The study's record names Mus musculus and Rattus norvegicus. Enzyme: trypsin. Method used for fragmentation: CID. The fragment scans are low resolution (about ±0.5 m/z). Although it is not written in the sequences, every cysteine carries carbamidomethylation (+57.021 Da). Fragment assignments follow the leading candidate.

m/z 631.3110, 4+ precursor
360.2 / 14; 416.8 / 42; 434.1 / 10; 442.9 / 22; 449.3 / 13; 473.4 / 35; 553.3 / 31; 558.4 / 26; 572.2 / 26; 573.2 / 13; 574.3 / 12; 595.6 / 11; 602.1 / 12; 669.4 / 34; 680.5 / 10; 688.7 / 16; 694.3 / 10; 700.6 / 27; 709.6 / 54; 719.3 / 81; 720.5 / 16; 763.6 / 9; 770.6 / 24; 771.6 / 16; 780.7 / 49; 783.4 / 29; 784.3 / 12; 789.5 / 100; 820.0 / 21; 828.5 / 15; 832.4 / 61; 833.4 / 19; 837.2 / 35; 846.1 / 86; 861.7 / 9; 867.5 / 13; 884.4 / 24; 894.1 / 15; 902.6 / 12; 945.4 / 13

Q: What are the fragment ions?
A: y5 at 449.3; y7 +GY at 669.4; y8 +N at 783.4; y9 +T at 884.4; y9(2+) at 442.9; y14(2+) at 709.6; y15(2+) +C at 789.5; y16(2+) +I at 846.1; y17(2+) +I at 902.6; b6 at 572.2; b7 +F at 719.3; b7(2+) at 360.2; b8 +I at 832.4; b8(2+) at 416.8; b9 +I at 945.4; b9(2+) at 473.4; b10(2+) +C at 553.3; b13(2+) +GTL at 688.7; b14(2+) +Y at 770.6; b15(2+) +V at 820.0; b6+i at 573.2; b7+i at 720.5; y8+i at 784.3; b8+i at 833.4

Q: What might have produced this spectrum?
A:
1. RSAGEAFIICGTLYVTNGYSGGTK, 0.99